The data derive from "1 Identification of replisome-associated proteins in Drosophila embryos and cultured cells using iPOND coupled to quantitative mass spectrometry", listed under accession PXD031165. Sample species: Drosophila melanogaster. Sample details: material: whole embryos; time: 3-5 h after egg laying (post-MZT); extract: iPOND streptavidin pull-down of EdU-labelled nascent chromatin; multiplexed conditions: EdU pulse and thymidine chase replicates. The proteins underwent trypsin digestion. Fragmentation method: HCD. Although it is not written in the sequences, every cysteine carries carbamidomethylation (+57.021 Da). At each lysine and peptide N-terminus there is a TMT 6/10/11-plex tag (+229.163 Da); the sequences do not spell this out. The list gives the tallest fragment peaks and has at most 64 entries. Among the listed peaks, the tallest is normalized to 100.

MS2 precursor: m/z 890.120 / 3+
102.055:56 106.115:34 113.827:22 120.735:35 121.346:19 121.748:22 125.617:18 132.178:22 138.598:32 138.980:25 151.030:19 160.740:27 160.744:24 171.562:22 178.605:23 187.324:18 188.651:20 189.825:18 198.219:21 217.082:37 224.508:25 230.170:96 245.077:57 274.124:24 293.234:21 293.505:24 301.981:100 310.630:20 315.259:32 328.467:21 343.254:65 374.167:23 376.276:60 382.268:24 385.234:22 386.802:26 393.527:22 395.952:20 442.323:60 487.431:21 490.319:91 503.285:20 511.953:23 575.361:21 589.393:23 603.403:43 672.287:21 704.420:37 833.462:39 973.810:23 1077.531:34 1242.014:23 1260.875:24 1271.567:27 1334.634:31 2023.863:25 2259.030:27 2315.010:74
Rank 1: LVFDEEDEQMVSGEDLLGGK - near certain, 99%
Modified residues: only the fixed ones; Chemical formula: C110[13C]8H188N24[15N]2O41S; Intensity explained: 35%; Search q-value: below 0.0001; Organism: Drosophila melanogaster; Neutral mass: 2667.338 Da; Stretches of unproven order: E6-D7, E8-Q9, M10-L16
Peak labels: immonium E = 102.055; whole tag = 230.170; a1 = 315.259; b1 = 343.254; y1 = 376.276; b2 = 442.323; y3 = 490.319; b3 = 589.393; y4 = 603.403; b4 = 704.420; b5 = 833.462; b7 = 1077.531; b9 = 1334.634